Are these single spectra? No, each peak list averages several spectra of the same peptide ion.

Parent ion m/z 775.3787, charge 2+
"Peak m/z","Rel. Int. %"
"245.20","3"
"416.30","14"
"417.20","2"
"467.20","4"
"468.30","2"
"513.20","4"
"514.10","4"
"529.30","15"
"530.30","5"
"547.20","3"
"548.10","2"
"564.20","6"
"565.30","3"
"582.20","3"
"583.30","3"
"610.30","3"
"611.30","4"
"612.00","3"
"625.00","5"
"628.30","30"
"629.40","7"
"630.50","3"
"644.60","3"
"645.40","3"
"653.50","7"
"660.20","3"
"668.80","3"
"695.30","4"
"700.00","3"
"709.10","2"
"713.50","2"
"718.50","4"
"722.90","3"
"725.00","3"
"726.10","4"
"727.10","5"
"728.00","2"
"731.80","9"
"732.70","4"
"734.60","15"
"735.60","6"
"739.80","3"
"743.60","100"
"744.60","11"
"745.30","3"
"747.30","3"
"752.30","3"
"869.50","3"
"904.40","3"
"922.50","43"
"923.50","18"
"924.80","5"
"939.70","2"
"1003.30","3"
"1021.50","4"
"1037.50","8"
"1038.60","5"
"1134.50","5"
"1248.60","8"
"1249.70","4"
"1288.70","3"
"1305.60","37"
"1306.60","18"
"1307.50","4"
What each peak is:
mz,ion
245.20,b2
416.30,y4
417.20,y4 isotope
513.20,b5
529.30,y5
530.30,y5 isotope
628.30,y6 or b6
922.50,y8
923.50,y8 isotope
1003.30,b9-H2O
1021.50,b9
1037.50,y9
1038.60,y9 isotope
1248.60,y11
1249.70,y11 isotope
1288.70,y12-NH3
1305.60,y12
1306.60,y12 isotope
Proposed peptides:
* PM(+15.99)GPNDYMVIGLAR - 99%
PTMs: oxidation on M2; Formula: C67H108N18O20S2; Intensity explained: 44%; Backbone bonds with an ion: 6 of 13; Source protein: PTS system mannose-specific EIIAB component (manX, P69797); Protein positions: 155-168; Protein's organism: Escherichia coli

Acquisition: This sample is of Escherichia coli origin. The method of fragmentation was CID. The fragment scans are low resolution (about ±0.5 m/z).